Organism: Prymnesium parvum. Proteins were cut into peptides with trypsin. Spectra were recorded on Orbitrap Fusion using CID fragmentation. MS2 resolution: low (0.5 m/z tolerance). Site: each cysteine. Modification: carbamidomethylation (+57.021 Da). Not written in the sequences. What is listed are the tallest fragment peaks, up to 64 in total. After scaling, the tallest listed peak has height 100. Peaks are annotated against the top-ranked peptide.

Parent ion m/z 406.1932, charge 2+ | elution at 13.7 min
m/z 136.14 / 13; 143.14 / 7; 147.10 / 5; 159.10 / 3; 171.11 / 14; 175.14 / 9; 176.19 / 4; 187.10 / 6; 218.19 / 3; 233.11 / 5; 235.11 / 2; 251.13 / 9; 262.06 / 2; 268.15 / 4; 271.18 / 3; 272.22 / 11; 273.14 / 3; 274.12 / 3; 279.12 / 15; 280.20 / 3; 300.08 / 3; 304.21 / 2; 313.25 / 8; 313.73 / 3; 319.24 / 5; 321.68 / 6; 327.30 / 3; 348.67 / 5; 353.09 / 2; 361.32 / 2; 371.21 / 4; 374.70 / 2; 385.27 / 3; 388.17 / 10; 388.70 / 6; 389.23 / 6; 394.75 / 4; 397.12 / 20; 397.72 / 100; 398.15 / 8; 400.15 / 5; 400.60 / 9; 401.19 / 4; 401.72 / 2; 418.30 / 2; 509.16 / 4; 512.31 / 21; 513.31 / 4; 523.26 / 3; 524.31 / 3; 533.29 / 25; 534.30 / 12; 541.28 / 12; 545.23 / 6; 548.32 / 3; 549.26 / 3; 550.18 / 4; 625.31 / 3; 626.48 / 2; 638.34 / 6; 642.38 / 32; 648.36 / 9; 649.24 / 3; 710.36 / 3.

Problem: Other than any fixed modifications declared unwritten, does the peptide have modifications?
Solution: None to report.

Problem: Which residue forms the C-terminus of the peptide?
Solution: Lysine, K.

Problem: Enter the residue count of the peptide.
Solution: 7 residues long.

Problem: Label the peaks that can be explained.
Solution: y1 +K = 147.10 | y2 +A = 218.19 | y3 +T = 319.24 | y4 +V = 418.30 | y5 +D = 533.29 | y6 +D = 648.36 | b2 +YD = 279.12 | b2-NH3 = 262.06 | a2 = 251.13 | precursor-H2O 2+ = 397.12 | y5 13C = 534.30 | y6 13C = 649.24

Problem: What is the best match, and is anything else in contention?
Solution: YDDVTAK
Posterior probability: 0.99

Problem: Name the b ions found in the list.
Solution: b2.

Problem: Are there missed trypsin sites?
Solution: Zero.

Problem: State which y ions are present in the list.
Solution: y1, y2, y3, y4, y5 and y6.

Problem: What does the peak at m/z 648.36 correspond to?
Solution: mz=648.36; ion=y6; description=the last 6 residues (DDVTAK), charge 1+